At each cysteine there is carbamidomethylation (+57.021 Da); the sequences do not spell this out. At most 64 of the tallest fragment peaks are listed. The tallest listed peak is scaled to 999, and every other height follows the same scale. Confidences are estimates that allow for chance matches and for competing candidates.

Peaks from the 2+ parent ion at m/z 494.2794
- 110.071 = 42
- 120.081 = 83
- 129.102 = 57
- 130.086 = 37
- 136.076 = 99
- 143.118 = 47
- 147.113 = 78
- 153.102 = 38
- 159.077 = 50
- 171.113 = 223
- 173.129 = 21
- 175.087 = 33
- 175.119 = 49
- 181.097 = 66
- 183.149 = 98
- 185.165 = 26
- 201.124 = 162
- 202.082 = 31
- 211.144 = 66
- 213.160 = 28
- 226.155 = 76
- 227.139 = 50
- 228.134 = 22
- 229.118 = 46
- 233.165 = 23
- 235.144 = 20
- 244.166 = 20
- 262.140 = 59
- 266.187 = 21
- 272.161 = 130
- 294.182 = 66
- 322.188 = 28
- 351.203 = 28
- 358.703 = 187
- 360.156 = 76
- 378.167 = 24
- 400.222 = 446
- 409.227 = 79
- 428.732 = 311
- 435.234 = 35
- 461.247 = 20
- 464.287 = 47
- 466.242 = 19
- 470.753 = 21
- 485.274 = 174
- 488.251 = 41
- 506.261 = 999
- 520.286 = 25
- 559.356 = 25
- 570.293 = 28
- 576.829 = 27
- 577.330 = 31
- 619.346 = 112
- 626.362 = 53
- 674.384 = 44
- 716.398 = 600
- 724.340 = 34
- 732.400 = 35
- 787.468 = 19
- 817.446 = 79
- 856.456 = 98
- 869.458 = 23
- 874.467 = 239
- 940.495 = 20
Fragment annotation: 147.11 = y1+ +K | 262.14 = y2+ +D | 506.26 = y4+ +PF | 619.35 = y5+ +I | 716.40 = y6+ +P | 358.70 = y6++ | 817.45 = y7+ +T | 409.23 = y7++ | 874.47 = y8+ +G | 171.11 = b2+ +IG | 272.16 = b3+ +T | 129.10 = y1-H2O+ | 130.09 = y1-NH3+ | 488.25 = y4-H2O+ | 400.22 = y7-H2O++ | 856.46 = y8-H2O+ | 428.73 = y8-H2O++ | 153.10 = b2-H2O+ | 351.20 = b4-H2O+ | 464.29 = b5-H2O+ | 143.12 = a2+ | 244.17 = a3+ | 485.27 = prec-H2O++ | 159.08 = int. GT | 183.15 = int. PI-CO | 211.14 = int. PI | 360.16 = int. PFD | 570.29 = int. PIPFD | 120.08 = immonium F
Top candidate: IGTPIPFDK (confidence 99%)
Modified residues: none
Formula: C47H74N10O13
Precursor mass error: +0.6 ppm
Intensity explained: 77%
From protein: Collagen alpha-1(X) chain (COL10A1, Q03692)
Position in protein: 565-573
Taxon: Homo sapiens
Specificity: one end was not made by the enzyme
Stretches of unproven order: P6-F7

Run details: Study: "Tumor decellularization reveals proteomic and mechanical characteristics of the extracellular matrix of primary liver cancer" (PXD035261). Biological source: Homo sapiens. The study characterizes the extracellular matrix of primary liver cancers (hepatocellular carcinoma and cholangiocarcinoma) by decellularizing tumor and adjacent liver tissue and profiling the matrix proteome, alongside mechanical testing. Tumor and adjacent non-tumor matrix scaffolds from patients were analyzed by label-free proteomics, some with repeat injections. The enzyme used for digestion was trypsin. The peptide ions were fragmented by HCD; the mass spectrometer was Orbitrap Fusion Lumos.